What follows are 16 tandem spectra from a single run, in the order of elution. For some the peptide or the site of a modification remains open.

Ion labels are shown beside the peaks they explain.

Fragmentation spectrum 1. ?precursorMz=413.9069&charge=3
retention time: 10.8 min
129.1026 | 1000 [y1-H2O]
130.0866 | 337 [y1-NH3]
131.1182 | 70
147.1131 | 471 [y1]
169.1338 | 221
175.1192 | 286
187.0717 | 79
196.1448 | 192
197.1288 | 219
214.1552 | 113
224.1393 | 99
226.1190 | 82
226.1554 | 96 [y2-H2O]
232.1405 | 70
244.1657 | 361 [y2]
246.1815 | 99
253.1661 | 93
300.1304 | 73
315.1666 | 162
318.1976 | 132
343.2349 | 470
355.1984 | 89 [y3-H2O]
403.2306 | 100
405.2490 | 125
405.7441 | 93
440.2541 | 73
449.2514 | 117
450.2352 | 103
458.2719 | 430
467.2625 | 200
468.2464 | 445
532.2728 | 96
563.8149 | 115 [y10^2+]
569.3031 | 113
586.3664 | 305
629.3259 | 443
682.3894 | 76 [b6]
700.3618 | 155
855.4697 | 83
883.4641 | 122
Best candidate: ILRPSDGKEPK
Confidence: 0.90
Formula: C54H94N16O17
Error: +0.5 ppm

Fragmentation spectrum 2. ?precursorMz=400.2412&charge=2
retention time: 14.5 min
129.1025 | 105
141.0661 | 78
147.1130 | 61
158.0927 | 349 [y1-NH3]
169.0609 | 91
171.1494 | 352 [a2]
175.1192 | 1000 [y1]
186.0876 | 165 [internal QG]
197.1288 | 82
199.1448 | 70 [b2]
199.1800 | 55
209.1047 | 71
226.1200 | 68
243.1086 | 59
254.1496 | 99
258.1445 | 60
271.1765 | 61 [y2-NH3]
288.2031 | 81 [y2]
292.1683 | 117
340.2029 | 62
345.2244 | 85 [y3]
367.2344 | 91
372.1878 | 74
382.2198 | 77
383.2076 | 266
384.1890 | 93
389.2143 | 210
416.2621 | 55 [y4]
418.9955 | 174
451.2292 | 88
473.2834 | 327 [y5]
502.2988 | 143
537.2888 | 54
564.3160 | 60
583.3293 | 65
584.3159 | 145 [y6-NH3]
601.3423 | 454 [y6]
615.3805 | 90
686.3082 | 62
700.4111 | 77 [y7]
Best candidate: VVQGAGLR
Confidence: 0.90
Formula: C34H62N12O10
Error: -4.2 ppm

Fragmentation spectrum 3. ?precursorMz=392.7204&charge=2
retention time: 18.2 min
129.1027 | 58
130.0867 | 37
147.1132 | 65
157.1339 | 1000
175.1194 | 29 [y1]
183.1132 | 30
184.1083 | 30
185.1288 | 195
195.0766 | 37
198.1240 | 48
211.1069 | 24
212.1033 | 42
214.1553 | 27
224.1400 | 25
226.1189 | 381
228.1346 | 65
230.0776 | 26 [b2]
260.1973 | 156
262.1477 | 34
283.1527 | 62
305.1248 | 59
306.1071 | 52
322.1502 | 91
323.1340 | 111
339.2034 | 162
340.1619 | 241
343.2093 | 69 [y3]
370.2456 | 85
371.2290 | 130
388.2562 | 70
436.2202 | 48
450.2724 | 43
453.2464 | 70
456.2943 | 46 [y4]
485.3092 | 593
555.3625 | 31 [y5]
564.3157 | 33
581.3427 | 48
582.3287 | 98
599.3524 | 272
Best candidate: NDVIPAR
Confidence: 0.90
Formula: C33H57N11O11
Error: +3.0 ppm

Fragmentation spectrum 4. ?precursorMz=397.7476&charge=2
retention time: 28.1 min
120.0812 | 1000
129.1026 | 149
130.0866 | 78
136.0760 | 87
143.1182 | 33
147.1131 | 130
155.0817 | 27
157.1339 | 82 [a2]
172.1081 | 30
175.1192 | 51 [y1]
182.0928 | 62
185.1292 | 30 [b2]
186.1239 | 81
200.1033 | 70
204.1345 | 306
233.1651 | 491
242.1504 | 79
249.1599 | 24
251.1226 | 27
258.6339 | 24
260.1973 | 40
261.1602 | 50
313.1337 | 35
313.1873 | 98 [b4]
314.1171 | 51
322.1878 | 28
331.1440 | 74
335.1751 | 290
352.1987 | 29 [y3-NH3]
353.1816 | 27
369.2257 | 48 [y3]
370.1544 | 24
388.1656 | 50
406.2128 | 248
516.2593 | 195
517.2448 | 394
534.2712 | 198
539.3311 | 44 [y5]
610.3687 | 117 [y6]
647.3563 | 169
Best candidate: ALAGLPPR
Confidence: 0.90
Formula: C36H63N11O9
Error: -0.5 ppm
Probably mixed in: FLQAMGK (2+, m/z 397.72): 147.1131 = y1, 204.1345 = y2, 261.1602 = b2, 335.1751 = y3, 406.2128 = y4, 534.2712 = y5, 647.3563 = y6

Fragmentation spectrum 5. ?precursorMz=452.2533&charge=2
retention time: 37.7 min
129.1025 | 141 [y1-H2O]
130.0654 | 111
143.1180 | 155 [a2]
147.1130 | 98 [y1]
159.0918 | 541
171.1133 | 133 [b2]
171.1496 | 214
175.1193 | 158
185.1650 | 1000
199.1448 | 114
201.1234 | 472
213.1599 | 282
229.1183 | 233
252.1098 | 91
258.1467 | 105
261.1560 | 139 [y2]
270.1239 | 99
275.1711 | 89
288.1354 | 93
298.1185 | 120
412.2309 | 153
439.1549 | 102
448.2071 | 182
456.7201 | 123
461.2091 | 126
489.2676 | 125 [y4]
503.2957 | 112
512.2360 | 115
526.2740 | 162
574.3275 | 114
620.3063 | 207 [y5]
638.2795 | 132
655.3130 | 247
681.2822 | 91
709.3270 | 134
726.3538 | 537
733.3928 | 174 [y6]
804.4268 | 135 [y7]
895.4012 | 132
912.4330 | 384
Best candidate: VALMLDNK
Confidence: 0.90
Formula: C39H70N10O12S
Error: +2.8 ppm
Probably mixed in: LVVEWAENHQK (3+, m/z 451.57): 213.1599 = b2, 275.1711 = y2, 412.2309 = y3, 526.2740 = y4, 655.3130 = y5, 726.3538 = y6, 912.4330 = y7

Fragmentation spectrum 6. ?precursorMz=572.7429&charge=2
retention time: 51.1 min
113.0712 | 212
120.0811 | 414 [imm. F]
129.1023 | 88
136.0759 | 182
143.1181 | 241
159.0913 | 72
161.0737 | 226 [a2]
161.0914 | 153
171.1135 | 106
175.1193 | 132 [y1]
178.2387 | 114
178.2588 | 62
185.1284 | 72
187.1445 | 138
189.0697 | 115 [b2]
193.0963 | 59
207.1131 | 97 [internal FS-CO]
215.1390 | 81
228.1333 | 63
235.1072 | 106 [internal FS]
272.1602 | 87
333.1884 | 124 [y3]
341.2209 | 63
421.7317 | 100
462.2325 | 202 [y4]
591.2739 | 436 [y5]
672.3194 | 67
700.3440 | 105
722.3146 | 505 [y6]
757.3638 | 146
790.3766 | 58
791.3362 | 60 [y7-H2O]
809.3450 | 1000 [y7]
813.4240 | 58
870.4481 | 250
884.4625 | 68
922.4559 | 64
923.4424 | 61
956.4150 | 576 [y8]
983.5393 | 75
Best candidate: GMFSMEETGR
Confidence: 0.99
Formula: C46H73N13O17S2
Error: +2.1 ppm

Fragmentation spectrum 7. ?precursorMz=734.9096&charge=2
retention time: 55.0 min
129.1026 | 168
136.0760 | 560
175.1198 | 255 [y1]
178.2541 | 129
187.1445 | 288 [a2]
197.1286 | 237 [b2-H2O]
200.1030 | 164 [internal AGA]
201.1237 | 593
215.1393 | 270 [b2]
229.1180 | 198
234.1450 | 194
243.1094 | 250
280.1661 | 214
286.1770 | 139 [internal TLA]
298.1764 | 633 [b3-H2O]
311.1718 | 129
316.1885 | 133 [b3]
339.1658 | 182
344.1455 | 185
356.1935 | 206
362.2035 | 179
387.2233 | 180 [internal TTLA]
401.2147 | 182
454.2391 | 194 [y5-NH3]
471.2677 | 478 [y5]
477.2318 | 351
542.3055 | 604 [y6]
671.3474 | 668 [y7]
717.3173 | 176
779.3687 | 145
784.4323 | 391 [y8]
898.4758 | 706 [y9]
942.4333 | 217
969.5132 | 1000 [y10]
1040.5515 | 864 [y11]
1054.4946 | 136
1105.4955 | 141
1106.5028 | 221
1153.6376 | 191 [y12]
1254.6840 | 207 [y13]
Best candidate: ITTLAANLEAPAGAR
Confidence: 0.99
Formula: C63H109N19O21
Error: +0.1 ppm

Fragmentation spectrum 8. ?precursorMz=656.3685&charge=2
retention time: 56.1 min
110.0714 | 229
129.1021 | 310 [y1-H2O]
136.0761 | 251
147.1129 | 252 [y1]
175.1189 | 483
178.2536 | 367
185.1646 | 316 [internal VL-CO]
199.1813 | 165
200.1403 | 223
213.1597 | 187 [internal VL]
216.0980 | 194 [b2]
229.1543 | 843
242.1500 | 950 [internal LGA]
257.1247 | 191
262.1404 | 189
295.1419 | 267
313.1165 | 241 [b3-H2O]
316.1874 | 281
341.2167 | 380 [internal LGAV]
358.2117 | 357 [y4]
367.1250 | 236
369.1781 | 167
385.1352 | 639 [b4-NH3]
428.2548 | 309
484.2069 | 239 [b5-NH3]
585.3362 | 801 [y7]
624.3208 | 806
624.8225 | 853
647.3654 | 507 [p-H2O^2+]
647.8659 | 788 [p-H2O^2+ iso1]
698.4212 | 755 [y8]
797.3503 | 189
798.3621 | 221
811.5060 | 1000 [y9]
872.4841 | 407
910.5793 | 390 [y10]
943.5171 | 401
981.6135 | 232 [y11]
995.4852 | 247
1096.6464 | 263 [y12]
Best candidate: QSDAVLLGAVGGPK
Confidence: 0.99
Formula: C57H98N16O19
Error: +2.3 ppm

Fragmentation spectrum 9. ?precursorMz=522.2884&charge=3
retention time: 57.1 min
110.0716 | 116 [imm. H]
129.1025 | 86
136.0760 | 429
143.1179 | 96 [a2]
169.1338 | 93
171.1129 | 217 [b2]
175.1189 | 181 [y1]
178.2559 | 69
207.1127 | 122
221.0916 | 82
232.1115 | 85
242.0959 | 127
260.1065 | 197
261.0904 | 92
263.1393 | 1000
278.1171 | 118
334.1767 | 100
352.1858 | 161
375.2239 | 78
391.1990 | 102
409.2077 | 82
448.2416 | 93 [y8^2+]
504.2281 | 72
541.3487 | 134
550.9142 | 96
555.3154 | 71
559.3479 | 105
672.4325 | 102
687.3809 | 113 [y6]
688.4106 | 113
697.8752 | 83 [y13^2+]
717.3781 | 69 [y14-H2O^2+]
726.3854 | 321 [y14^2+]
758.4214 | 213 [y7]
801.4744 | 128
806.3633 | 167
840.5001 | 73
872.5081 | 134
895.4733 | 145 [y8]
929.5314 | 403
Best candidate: LGGTLDLHAGQLVDR
Confidence: 0.90
Formula: C67H113N21O22
Error: +4.1 ppm
Probably mixed in: IGAEIAIIDK (2+, m/z 521.81): 375.2239 = y3, 555.3154 = b6, 559.3479 = y5, 672.4325 = y6, 801.4744 = y7, 872.5081 = y8, 929.5314 = y9

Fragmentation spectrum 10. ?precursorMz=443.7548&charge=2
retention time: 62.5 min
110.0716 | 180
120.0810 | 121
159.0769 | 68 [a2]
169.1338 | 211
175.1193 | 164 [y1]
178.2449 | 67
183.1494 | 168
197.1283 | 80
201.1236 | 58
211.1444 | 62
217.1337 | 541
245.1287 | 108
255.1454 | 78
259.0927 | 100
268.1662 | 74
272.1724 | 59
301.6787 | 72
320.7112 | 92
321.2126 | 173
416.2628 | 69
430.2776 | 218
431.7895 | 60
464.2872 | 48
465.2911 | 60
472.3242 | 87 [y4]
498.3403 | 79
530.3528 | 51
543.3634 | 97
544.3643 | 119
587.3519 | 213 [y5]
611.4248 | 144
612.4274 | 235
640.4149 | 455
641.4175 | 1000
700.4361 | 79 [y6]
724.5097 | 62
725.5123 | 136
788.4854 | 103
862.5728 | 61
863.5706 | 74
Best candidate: DAIDAIIR
Confidence: 0.90
Formula: C38H67N11O13
Error: +3.5 ppm

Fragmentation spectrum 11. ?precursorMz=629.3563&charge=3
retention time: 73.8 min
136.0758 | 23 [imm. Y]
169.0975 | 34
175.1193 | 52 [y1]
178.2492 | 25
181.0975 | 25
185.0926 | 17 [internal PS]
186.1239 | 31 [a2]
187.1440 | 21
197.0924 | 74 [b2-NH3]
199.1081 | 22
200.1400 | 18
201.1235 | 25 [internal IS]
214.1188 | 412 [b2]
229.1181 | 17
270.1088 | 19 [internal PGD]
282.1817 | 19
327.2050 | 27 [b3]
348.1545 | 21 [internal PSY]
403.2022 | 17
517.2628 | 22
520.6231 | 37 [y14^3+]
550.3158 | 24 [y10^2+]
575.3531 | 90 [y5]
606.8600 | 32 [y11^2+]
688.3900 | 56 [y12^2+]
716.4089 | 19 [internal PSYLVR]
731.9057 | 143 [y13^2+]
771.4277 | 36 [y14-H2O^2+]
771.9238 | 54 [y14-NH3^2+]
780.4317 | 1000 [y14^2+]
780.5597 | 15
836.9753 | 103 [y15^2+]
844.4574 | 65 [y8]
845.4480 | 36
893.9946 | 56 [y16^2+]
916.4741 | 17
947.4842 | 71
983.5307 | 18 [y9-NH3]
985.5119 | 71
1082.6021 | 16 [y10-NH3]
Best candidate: VNIPSYLVRPGDTISVR
Confidence: 0.99
Formula: C84H140N24O25
Error: +2.6 ppm

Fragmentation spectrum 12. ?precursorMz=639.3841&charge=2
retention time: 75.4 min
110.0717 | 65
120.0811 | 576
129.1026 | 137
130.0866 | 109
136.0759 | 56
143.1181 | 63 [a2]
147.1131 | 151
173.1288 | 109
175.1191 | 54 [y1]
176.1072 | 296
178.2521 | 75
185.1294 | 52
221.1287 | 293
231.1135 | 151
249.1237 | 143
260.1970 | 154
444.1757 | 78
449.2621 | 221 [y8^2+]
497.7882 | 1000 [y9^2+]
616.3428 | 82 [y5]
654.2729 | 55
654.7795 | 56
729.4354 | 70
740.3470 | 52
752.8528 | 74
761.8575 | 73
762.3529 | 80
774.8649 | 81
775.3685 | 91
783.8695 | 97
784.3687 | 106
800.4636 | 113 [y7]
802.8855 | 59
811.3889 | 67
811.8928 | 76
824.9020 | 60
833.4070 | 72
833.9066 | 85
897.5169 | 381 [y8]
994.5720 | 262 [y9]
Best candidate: LGLPPALIEQAR
Confidence: 0.99
Formula: C58H100N16O16
Error: +2.6 ppm

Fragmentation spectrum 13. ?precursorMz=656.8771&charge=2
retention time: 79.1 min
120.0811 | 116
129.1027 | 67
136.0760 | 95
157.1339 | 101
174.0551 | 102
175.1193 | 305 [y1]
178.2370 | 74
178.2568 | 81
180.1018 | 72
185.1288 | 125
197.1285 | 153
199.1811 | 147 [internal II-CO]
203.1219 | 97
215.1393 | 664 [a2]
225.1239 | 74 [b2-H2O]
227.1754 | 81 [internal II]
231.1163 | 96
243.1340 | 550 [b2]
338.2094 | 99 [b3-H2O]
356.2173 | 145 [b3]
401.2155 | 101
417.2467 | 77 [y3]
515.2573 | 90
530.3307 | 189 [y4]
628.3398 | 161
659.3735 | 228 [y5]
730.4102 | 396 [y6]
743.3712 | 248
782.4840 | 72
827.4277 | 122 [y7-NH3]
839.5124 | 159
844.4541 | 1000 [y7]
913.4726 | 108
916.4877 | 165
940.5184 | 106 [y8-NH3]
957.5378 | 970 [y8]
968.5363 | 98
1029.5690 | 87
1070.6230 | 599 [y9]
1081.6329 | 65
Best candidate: EIILNAELIER
Confidence: 0.99
Formula: C58H101N15O19
Error: -0.1 ppm

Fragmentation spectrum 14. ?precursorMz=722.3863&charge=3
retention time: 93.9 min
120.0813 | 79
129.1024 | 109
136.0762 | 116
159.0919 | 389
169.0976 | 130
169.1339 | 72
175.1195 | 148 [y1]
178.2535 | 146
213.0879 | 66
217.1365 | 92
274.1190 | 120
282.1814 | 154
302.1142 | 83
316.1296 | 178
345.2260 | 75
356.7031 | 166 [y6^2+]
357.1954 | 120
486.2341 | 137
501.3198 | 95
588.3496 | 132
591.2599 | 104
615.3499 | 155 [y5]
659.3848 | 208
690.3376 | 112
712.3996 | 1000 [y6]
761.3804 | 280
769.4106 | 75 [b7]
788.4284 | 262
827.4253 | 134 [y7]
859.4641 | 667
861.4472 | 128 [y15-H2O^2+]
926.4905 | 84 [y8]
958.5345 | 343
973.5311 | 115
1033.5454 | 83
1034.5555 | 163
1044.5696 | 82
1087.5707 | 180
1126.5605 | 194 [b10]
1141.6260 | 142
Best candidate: AEKPITELEDLVDPPETLR
Confidence: 0.90
Formula: C95H157N23O34
Error: +5.0 ppm
Probably mixed in: GLWEVAEASGVGLR (2+, m/z 722.38): 345.2260 = y3, 357.1954 = b3, 486.2341 = b4, 588.3496 = y6, 659.3848 = y7, 788.4284 = y8, 859.4641 = y9, 958.5345 = y10, 1087.5707 = y11

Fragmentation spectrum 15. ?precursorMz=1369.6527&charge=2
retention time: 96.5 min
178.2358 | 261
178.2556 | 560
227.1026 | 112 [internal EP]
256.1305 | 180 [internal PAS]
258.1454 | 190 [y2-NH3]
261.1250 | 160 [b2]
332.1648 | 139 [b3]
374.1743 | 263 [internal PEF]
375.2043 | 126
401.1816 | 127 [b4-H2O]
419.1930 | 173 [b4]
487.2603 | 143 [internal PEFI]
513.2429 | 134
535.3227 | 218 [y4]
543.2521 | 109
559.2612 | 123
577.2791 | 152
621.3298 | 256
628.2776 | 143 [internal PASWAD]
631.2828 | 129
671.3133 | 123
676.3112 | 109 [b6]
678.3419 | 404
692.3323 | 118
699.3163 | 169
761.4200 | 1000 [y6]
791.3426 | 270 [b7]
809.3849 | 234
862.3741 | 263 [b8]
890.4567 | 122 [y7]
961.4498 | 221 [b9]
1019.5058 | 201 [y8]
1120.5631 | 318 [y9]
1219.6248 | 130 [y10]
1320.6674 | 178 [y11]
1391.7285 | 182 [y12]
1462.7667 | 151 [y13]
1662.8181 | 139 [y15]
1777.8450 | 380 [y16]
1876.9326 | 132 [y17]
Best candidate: YPASWADAVDEAAATVTEEPEFIQK
Confidence: 0.99
Formula: C123H180N28O43
Error: +5.5 ppm

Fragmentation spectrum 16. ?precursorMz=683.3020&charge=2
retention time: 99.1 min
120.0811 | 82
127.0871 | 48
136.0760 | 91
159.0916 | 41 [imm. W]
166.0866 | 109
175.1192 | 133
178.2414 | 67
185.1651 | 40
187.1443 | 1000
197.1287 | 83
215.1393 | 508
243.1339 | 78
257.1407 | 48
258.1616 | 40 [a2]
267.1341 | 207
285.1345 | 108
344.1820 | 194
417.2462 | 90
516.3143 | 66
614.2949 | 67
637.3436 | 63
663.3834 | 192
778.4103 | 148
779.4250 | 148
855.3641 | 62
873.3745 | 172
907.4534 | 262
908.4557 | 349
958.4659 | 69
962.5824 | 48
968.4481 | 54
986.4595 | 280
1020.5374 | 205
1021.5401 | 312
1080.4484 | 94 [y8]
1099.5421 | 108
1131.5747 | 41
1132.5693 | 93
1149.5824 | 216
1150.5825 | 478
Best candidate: VWDWWMEEGK
Confidence: 0.60
Probably mixed in: TLEIEDFVLER (2+, m/z 682.36): 175.1192 = y1, 215.1393 = b2, 344.1820 = b3, 417.2462 = y3, 516.3143 = y4, 663.3834 = y5, 778.4103 = y6, 907.4534 = y7, 1020.5374 = y8, 1149.5824 = y9

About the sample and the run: Organism: Moorella thermoacetica ATCC 39073. The sample: strain: ATCC 39073. The protease here was trypsin. Recorded with HCD fragmentation (instrument: Orbitrap Fusion Lumos).